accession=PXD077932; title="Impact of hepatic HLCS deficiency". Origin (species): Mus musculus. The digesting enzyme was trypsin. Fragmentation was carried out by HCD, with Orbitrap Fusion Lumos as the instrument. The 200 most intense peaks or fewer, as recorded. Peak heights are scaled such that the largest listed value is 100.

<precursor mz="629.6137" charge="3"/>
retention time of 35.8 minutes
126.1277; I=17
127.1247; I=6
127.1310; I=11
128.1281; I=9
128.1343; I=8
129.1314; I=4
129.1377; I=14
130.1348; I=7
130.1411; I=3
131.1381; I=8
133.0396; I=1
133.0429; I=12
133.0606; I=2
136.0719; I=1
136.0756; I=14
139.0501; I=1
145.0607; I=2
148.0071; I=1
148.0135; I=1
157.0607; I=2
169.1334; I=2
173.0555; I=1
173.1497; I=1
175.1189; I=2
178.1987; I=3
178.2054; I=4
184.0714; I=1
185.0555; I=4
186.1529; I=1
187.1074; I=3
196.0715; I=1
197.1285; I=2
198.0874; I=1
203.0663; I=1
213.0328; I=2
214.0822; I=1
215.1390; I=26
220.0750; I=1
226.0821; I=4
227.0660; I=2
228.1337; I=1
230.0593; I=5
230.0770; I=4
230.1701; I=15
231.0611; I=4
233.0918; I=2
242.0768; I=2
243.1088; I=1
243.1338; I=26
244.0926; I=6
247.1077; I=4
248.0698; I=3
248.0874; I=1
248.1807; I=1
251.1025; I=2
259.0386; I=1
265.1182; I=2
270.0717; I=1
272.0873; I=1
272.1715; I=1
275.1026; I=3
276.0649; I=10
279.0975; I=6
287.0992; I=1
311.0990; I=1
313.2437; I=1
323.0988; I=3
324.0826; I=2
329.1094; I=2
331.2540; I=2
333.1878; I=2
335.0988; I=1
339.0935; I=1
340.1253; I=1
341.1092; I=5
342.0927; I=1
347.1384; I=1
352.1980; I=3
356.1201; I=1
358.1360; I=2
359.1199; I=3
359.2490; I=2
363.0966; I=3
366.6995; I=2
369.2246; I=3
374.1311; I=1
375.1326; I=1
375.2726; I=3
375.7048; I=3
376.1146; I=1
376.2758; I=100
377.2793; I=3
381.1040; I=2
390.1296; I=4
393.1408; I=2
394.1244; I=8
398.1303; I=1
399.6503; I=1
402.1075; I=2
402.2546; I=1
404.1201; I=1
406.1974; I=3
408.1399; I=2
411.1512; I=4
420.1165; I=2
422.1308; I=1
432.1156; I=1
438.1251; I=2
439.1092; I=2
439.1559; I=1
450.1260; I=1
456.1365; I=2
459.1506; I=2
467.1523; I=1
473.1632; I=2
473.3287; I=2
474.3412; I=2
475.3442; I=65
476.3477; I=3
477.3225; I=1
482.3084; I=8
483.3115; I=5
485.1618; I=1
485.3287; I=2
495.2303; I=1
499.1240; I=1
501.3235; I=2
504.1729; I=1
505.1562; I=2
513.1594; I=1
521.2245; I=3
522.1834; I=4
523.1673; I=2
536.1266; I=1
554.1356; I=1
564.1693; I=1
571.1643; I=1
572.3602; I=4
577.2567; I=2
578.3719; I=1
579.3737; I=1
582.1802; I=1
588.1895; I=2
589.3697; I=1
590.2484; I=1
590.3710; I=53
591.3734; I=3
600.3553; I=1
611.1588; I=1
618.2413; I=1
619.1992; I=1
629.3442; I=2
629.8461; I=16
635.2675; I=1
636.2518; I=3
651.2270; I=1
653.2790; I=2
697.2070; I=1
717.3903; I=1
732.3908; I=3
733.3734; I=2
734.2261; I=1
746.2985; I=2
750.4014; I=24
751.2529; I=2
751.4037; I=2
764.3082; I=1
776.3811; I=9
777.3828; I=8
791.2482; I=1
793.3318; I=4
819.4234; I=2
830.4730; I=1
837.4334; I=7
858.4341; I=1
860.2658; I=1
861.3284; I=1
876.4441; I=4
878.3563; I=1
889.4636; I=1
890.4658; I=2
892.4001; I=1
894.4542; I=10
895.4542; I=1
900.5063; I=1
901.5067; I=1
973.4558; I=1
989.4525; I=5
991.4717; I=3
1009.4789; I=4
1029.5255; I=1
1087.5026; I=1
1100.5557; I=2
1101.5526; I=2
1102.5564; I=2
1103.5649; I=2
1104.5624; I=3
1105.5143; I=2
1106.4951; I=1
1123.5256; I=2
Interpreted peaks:
376.2758	y1
475.3442	y2
590.3710	y3
750.4014	y4
375.7048	y4++
837.4334	y5
894.4542	y6
1009.4789	y7
1123.5256	y8
243.1338	b2
406.1974	b3
521.2245	b4
636.2518	b5
764.3082	b6
878.3563	b7
359.2490	y1-NH3
572.3602	y3-H2O
732.3908	y4-H2O
733.3734	y4-NH3
366.6995	y4-H2O++
819.4234	y5-H2O
876.4441	y6-H2O
991.4717	y7-H2O
1105.5143	y8-H2O
1106.4951	y8-NH3
618.2413	b5-H2O
746.2985	b6-H2O
861.3284	b7-NH3
215.1390	a2
145.0607	GS internal
173.0555	DG internal
203.0663	DD-CO internal
220.0750	SC[+57.0215]-CO internal
230.0593	SC[+57.0215]-H2O internal
230.0770	ND internal
231.0611	DD internal
243.1088	QN internal
244.0926	DQ internal
248.0698	SC[+57.0215] internal
251.1025	YD-CO internal
276.0649	C[+57.0215]D internal
279.0975	YD internal
287.0992	NDG internal
358.1360	DQN internal
359.1199	DDQ internal
363.0966	SC[+57.0215]D internal
374.1311	NDGS internal
375.1326	C[+57.0215]DV internal
390.1296	EYD-H2O internal
394.1244	YDD internal
408.1399	EYD internal
420.1165	DGSC[+57.0215] internal
473.1632	DDQN internal
522.1834	YDDQ internal
523.1673	EYDD internal
133.0429	immonium C(cam)
136.0756	immonium Y
230.1701	cleaved tag
126.1277	reporter ion
127.1247	reporter ion
127.1310	reporter ion
128.1281	reporter ion
128.1343	reporter ion
129.1314	reporter ion
129.1377	reporter ion
130.1348	reporter ion
130.1411	reporter ion
131.1381	reporter ion
377.2793	y1 iso1
476.3477	y2 iso1
591.3734	y3 iso1
751.4037	y4 iso1
895.4542	y6 iso1
Possible sequences:
- IEYDDQNDGSC[+57.0215]DVK[+229.1629] 0.99
Formula: C74[13C]4H120N19[15N]O32S
Matched intensity: 70%
Protein match: Filamin-B (Flnb, Q80X90)
Organism: Mus musculus
Precursor neutral mass: 1885.819 Da